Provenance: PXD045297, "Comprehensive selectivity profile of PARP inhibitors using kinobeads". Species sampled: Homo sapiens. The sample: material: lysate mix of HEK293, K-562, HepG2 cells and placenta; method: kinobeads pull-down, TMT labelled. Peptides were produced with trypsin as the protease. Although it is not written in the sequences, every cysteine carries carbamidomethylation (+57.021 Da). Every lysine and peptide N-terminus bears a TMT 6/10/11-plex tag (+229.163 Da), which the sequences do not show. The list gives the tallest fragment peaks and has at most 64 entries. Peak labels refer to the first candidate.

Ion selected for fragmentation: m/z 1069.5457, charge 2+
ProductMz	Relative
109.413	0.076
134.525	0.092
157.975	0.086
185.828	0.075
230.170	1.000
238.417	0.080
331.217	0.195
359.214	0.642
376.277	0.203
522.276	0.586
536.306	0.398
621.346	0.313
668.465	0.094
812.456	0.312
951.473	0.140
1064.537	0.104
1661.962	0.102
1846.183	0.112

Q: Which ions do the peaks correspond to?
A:
y1: 376.28
y2: 536.31
y4: 812.46
b1: 359.21
b2: 522.28
b3: 621.35
b7: 951.47
b8: 1064.54
a1: 331.22
tag ion: 230.17

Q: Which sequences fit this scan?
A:
1) EYVSGGELFDYICK | 0.99

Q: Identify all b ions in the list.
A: b1, b2, b3, b7 and b8.